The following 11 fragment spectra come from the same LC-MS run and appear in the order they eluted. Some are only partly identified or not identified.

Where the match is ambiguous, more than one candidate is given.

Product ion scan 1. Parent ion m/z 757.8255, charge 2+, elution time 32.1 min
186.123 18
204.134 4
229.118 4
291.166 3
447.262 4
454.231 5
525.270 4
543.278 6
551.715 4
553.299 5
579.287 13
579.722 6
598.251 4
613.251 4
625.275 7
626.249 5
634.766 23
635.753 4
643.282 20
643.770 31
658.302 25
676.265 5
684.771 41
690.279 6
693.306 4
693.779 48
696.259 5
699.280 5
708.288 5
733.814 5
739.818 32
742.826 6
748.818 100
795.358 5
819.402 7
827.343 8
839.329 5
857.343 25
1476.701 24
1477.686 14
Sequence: VEGKEDHEVYSGK with a calcium ion in place of two protons (+37.947 Da) (unlocalised)
Match confidence: highly likely
From protein: Copper-containing nitrite reductase (B9G79_06270, A0A1Z3N6X4)
What each peak is:
| m/z | ion |
|---|---|
| 748.818 | precursor-H2O 2+ |
| 684.771 | b12 2+ |
| 643.770 | y11 2+ |
| 658.302 | b6 |
| 857.343 | y7 |
| 634.766 | y11-H2O 2+ |
| 186.123 | y2-H2O |
| 543.278 | b5 |
| 839.329 | y7-H2O |
| 676.265 | b12-NH3 2+ |
| 454.231 | y4 |
| 708.288 | y12 2+ |
| 553.299 | y5 |
| 795.358 | b7 |
| 699.280 | y12-H2O 2+ |
| 229.118 | b2 |
| 525.270 | b5-H2O |
| 204.134 | y2 |
| 291.166 | y3 |

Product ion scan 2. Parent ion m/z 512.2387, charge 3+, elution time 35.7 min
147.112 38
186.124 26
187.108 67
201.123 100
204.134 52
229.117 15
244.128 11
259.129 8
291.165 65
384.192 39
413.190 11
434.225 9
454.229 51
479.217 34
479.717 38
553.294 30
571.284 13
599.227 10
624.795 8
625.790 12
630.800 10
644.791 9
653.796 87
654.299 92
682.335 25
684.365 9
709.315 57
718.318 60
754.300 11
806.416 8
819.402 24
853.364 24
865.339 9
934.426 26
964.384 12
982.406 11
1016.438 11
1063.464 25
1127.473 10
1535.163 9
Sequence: VEGK[Carboxymethyl]EDHEVYSGK
Match confidence: more likely than not
What each peak is:
| m/z | ion |
|---|---|
| 201.123 | a2 |
| 654.299 | y11 2+ M+1 |
| 653.796 | y11 2+ |
| 187.108 | y2-NH3 |
| 291.165 | y3 |
| 718.318 | y12 2+ |
| 709.315 | y12-H2O 2+ |
| 204.134 | y2 |
| 454.229 | y4 |
| 147.112 | y1 |
| 479.217 | y12 3+ |
| 553.294 | y5 |
| 934.426 | y8 |
| 186.124 | y2-H2O |
| 1063.464 | y9 |
| 682.335 | y6 |
| 853.364 | b7 |
| 819.402 | y7 |
| 229.117 | b2 |
| 244.128 | internal GK[Carboxymethyl] |
| 982.406 | b8 |
| 644.791 | y11-H2O 2+ |

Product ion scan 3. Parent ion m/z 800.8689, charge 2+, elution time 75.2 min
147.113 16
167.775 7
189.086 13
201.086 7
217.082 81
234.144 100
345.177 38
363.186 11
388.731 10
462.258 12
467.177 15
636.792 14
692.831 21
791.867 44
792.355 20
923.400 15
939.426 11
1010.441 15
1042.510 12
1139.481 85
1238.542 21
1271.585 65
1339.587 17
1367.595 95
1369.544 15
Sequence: SELDNGTVTAEVESK + a sodium ion in place of a proton (+21.982 Da) (site open)
Match confidence: highly likely
From protein: Major outer membrane protein (Bd0427, Q6MQN4)
What each peak is:
| m/z | ion |
|---|---|
| 234.144 | y2 |
| 1367.595 | b13 |
| 1139.481 | b11 |
| 217.082 | b2 |
| 1271.585 | y12 |
| 791.867 | precursor-H2O 2+ |
| 345.177 | y3-H2O |
| 692.831 | y13 2+ |
| 1238.542 | b12 |
| 792.355 | precursor-NH3 2+ |
| 147.113 | y1 |
| 467.177 | b4 |
| 1010.441 | b10 |
| 189.086 | a2 |
| 462.258 | y4 |
| 363.186 | y3 |
| 201.086 | internal AE |

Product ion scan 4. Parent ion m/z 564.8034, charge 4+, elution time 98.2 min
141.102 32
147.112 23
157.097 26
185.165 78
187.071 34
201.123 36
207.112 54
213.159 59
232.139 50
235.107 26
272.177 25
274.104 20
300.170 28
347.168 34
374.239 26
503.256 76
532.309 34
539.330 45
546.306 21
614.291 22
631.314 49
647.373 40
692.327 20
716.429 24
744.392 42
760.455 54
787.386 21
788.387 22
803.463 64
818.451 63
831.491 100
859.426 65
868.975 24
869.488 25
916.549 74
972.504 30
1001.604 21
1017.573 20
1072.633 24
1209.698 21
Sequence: FSGEVTPESLHAAGLISK[Carboxymethyl]GAVK
Match confidence: more likely than not
What each peak is:
| m/z | ion |
|---|---|
| 818.451 | y16 2+ |
| 760.455 | y7 |
| 207.112 | a2 |
| 647.373 | y6 |
| 235.107 | b2 |
| 374.239 | y4 |
| 1072.633 | y11 |
| 868.975 | y17 2+ |
| 147.112 | y1 |
| 1209.698 | y12 |
| 1001.604 | y10 |
| 692.327 | b14 2+ |
| 274.104 | internal SGE |

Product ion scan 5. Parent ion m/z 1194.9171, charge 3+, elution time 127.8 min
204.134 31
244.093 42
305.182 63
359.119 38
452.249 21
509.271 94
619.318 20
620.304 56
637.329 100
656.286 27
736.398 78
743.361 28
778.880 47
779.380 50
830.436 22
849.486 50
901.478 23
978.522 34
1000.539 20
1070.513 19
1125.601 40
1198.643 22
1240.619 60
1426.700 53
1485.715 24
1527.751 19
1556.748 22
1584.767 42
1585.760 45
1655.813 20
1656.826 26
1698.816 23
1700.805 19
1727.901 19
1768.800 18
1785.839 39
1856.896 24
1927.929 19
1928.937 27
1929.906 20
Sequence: NEDPTVGTK[Carbamidomethyl]ATSAGVAVAASNGTWDFELVQGFTGK
Match confidence: more likely than not
What each peak is:
| m/z | ion |
|---|---|
| 637.329 | y6 |
| 509.271 | y5 |
| 736.398 | y7 |
| 305.182 | y3 |
| 1240.619 | y11 |
| 620.304 | y6-NH3 |
| 1426.700 | y12 |
| 779.380 | b16 2+ M+1 |
| 849.486 | y8 |
| 778.880 | b16 2+ |
| 1585.760 | y14 M+1 |
| 244.093 | b2 |
| 1584.767 | y14 |
| 1125.601 | y10 |
| 1785.839 | y16 |
| 359.119 | b3 |
| 978.522 | y9 |
| 204.134 | y2 |
| 743.361 | b15 2+ |
| 656.286 | b6 |
| 1928.937 | y18 M+1 |
| 1656.826 | b17 M+1 |
| 1485.715 | b15 |
| 1698.816 | y15 |
| 1556.748 | b16 |
| 452.249 | y4 |
| 619.318 | y6-H2O |
| 1655.813 | b17 |
| 1070.513 | b10 |
| 1927.929 | y18 |
| 1527.751 | y13 |
| 1768.800 | y16-NH3 |

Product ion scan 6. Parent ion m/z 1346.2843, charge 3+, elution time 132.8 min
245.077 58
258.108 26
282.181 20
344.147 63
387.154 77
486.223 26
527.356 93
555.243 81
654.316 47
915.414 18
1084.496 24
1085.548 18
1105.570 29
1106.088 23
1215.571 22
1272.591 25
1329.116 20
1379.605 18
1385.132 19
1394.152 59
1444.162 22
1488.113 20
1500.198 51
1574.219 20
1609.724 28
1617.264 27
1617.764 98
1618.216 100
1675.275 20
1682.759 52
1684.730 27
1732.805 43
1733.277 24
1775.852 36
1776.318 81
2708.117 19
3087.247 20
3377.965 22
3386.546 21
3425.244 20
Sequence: AADEVSVMSFNVENLFDTTHDENRNDYTYMPLAVK selected as M+1
Match confidence: more likely than not
Not ruled out: AADEVSVMSFNVENLFDTTHDENRN[Deamidated]DYTYMPLAVK (less likely)
What each peak is (best match):
| m/z | ion |
|---|---|
| 1617.764 | y27 2+ M+1 |
| 527.356 | y5 |
| 555.243 | b6-H2O |
| 387.154 | b4 |
| 344.147 | internal DEV |
| 245.077 | internal DE |
| 1682.759 | y28 2+ |
| 1500.198 | y25 2+ |
| 654.316 | b7-H2O |
| 1775.852 | y30 2+ |
| 1617.264 | y27 2+ |
| 258.108 | b3 |
| 486.223 | b5 |
| 1084.496 | y18 2+ |
| 1215.571 | y20 2+ |
| 282.181 | internal PLA |
| 1329.116 | y22 2+ |
| 1385.132 | y23-NH3 2+ |
| 1379.605 | b13 |

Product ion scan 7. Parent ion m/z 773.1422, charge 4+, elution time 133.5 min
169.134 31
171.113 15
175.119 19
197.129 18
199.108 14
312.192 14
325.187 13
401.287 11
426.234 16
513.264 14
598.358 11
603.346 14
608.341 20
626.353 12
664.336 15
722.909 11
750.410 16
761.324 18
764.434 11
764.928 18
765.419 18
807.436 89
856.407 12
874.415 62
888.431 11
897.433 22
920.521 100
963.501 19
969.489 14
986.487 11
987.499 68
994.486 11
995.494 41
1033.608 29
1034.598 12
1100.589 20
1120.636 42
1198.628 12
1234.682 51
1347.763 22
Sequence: VKDDSESLLLPVYM[Oxidation]GVEHNAASW[Dioxidation]LVLR
Match confidence: less likely
What each peak is:
| m/z | ion |
|---|---|
| 987.499 | b9 |
| 874.415 | b8 |
| 995.494 | y17 2+ |
| 897.433 | y15 2+ |
| 1100.589 | b10 |
| 963.501 | y17-CH4SO 2+ |
| 175.119 | y1 |
| 761.324 | b7 |
| 664.336 | y11 2+ |
| 969.489 | b9-H2O |
| 325.187 | b3-H2O |
| 856.407 | b8-H2O |
| 1198.628 | y10 |
| 986.487 | y17-H2O 2+ |
| 888.431 | y15-H2O 2+ |

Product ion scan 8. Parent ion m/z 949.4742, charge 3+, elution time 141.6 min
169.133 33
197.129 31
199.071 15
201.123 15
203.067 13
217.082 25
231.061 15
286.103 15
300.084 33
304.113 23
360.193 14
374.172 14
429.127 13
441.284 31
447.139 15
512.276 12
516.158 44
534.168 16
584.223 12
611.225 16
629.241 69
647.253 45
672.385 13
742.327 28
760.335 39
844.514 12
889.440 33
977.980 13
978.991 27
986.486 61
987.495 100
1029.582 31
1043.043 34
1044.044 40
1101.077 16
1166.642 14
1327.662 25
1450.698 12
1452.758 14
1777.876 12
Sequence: DDSESLLLPVYM[Dioxidation]GVEHNAASWLVLR
Match confidence: less likely
What each peak is:
| m/z | ion |
|---|---|
| 987.495 | y17 2+ |
| 629.241 | b6-H2O |
| 647.253 | b6 |
| 516.158 | b5-H2O |
| 1044.044 | y18 2+ |
| 760.335 | b7 |
| 300.084 | b3-H2O |
| 169.133 | internal PV-CO |
| 889.440 | y15 2+ |
| 1029.582 | y9 |
| 197.129 | internal PV |
| 742.327 | b7-H2O |
| 978.991 | y17-NH3 2+ |
| 217.082 | internal SE |
| 1327.662 | b24-H2O 2+ |
| 304.113 | internal SES |
| 534.168 | b5 |
| 286.103 | internal SES-H2O |
| 201.123 | internal SL |
| 231.061 | b2 |
| 447.139 | b4 |
| 199.071 | internal SE-H2O |
| 360.193 | internal PVY |
| 1166.642 | y10 |
| 203.067 | a2 |
| 429.127 | b4-H2O |
| 1777.876 | y15 |
| 844.514 | y7 |

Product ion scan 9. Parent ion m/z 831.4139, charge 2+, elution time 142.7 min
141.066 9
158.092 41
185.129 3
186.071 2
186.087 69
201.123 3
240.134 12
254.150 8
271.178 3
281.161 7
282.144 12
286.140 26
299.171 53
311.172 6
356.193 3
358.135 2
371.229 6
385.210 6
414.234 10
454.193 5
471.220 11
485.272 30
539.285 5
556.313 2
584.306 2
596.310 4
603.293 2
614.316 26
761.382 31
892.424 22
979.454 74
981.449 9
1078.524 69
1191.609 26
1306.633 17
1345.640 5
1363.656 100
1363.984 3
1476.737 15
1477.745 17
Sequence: NAIGDIVSMFEAN[Ammonia-loss]GLK
Match confidence: more likely than not
What each peak is:
| m/z | ion |
|---|---|
| 1363.656 | y13 |
| 979.454 | y9 |
| 186.087 | b2 |
| 1078.524 | y10 |
| 299.171 | b3 |
| 158.092 | a2 |
| 761.382 | y7 |
| 485.272 | y5 |
| 286.140 | internal IGD |
| 1191.609 | y11 |
| 614.316 | y6 |
| 892.424 | y8 |
| 1477.745 | y14 M+1 |
| 1306.633 | y12 |
| 1476.737 | y14 |
| 282.144 | b3-NH3 |
| 471.220 | b5 |
| 414.234 | y4 |
| 281.161 | b3-H2O |
| 385.210 | internal GDIV |
| 1345.640 | y13-H2O |
| 454.193 | b5-NH3 |
| 596.310 | y11 2+ |
| 356.193 | b4 |
| 271.178 | a3 |
| 185.129 | internal AI |
| 556.313 | a6 |
| 584.306 | b6 |

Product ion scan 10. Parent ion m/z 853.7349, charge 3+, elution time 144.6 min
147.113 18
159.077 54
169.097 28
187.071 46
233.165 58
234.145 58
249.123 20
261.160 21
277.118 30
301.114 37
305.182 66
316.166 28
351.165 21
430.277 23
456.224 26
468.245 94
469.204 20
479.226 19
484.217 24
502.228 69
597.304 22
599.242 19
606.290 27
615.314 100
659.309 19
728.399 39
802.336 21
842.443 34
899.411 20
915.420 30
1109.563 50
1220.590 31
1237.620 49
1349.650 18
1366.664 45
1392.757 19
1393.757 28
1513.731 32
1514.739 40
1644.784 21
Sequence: DANPAFADLMFEQN[Ammonia-loss]GLNLFYASK
Match confidence: more likely than not
What each peak is:
| m/z | ion |
|---|---|
| 615.314 | y5 |
| 468.245 | y4 |
| 502.228 | internal PAFAD |
| 305.182 | y3 |
| 233.165 | internal LF-CO |
| 234.145 | y2 |
| 159.077 | a2 |
| 1109.563 | y10 |
| 1237.620 | y11 |
| 187.071 | b2 |
| 1366.664 | y12 |
| 1514.739 | y13 M+1 |
| 728.399 | y6 |
| 301.114 | b3 |
| 842.443 | y7 |
| 1513.731 | y13 |
| 1220.590 | y11-NH3 |
| 277.118 | internal FE |
| 915.420 | b9 |
| 169.097 | internal PA |
| 316.166 | internal PAF |
| 597.304 | y5-H2O |
| 261.160 | internal LF |
| 802.336 | b8 |
| 1644.784 | y14 |
| 469.204 | b5 |
| 249.123 | internal FE-CO |
| 599.242 | b6-NH3 |
| 147.113 | y1 |

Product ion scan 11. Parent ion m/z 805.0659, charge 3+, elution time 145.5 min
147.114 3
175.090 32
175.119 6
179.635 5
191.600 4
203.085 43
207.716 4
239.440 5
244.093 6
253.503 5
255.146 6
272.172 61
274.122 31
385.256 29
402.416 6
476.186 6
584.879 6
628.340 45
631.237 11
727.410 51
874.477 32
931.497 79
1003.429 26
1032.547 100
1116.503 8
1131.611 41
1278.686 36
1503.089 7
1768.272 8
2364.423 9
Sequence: AMAVDMETATIFVTGFVNEIPR selected as M+1
Match confidence: highly likely
PTMs: none; Molecular formula: C107H170N26O33S2; Calculated monoisotopic mass: 2411.1865 Da
What each peak is:
| m/z | ion |
|---|---|
| 1032.547 | y9 |
| 931.497 | y8 |
| 272.172 | y2 |
| 727.410 | y6 |
| 628.340 | y5 |
| 203.085 | b2 |
| 1131.611 | y10 |
| 1278.686 | y11 |
| 874.477 | y7 |
| 175.090 | a2 |
| 274.122 | b3 |
| 385.256 | y3 |
| 1003.429 | b10-H2O |
| 1116.503 | b11-H2O |
| 244.093 | internal NE |
| 255.146 | y2-NH3 |
| 175.119 | y1 |

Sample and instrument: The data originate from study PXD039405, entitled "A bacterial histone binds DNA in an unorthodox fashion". Conditions of this sample: organism: Bdellovibrio bacteriovorus; material: cells; extract: whole cell extract; method: Q Exactive, HCD, 120 min gradient. Digestion protease: trypsin. Precursors were fragmented using HCD.